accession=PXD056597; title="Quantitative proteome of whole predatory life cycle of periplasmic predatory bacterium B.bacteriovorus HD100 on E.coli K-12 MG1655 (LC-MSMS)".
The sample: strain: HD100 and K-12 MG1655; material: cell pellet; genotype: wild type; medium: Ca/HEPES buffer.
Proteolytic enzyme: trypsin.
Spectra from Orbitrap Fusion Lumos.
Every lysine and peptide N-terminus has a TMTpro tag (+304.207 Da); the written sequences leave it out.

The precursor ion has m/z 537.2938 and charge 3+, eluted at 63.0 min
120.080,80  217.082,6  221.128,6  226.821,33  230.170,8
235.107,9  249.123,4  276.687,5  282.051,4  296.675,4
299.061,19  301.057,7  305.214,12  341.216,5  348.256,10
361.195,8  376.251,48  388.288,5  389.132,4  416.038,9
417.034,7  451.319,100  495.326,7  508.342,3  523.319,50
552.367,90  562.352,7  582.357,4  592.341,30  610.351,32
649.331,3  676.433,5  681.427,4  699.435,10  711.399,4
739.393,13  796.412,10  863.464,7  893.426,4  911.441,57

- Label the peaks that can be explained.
  451.32 (y1 +K), 552.37 (y2 +T), 276.69 (y2 2+), 699.44 (y3 +F), 376.25 (b1 +A), 523.32 (b2 +F), 610.35 (b3 +S), 739.39 (b4 +E), 796.41 (b5 +G), 911.44 (b6 +D), 681.43 (y3-H2O), 341.22 (y3-H2O 2+), 592.34 (b3-H2O), 893.43 (b6-H2O), 348.26 (a1), 495.33 (a2), 582.36 (a3), 711.40 (a4), 217.08 (internal SE), 221.13 (internal FT-CO), 235.11 (internal FS), 249.12 (internal FT), 389.13 (internal SEGD), 120.08 (imm. F), 305.21 (whole tag)

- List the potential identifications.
  AFSEGDFTK 0.99

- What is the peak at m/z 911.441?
  The ion at m/z 911.441 is b6, corresponding to the first 6 residues (AFSEGD), charge 1+.